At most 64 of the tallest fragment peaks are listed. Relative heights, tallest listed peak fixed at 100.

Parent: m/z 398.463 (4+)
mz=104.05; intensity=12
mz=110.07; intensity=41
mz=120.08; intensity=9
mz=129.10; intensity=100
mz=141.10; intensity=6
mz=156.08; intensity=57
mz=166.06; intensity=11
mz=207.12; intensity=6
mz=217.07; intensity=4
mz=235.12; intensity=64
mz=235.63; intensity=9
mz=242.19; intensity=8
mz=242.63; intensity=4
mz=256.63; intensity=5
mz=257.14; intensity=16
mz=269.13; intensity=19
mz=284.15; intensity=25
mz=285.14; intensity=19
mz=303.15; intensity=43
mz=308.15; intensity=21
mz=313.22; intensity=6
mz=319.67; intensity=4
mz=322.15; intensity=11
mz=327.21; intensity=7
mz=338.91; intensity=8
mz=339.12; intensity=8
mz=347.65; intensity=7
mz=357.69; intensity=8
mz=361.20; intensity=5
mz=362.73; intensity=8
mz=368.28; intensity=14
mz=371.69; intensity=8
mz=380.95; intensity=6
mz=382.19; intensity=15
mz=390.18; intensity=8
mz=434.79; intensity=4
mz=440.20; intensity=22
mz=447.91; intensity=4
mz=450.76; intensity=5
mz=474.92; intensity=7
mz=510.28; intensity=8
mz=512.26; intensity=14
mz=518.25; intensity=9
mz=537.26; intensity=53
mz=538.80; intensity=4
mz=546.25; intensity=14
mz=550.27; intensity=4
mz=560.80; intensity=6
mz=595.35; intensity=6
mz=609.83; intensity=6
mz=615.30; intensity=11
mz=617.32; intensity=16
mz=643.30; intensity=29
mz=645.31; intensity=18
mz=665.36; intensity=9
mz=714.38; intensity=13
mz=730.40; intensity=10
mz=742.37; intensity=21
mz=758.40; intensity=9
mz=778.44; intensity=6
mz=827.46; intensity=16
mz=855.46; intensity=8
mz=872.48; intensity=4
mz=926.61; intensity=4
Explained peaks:
156.08: y1
303.15: y2
440.20: y3
537.26: y4
269.13: y4++
665.36: y5
778.44: y6
474.92: y12+++
285.14: y2-H2O
141.10: a2
382.19: internal-PHF
510.28: internal-KPHF
512.26: internal-PSRNG
643.30: internal-PSRNGM
104.05: imm(M)
110.07: imm(H)
120.08: imm(F)
Possible identities:
  APSRNGMVLKPHFH 0.99
Monoisotopic mass: 1589.8249 Da; Bonds covered: 7 of 13; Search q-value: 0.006; Protein match: Large ribosomal subunit protein eL13 (RPL13, P26373); Species: Homo sapiens; Residues the ladder does not order: A1-P2, S3-V8

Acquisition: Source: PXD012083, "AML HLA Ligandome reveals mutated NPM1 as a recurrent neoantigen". Sample origin: Homo sapiens. Sample details: material: peripheral blood mononuclear cells; clinical group: acute myeloid leukemia; extract: HLA-bound peptides (immunoprecipitation). No protease step here; the peptides were measured undigested. Fragmented by HCD.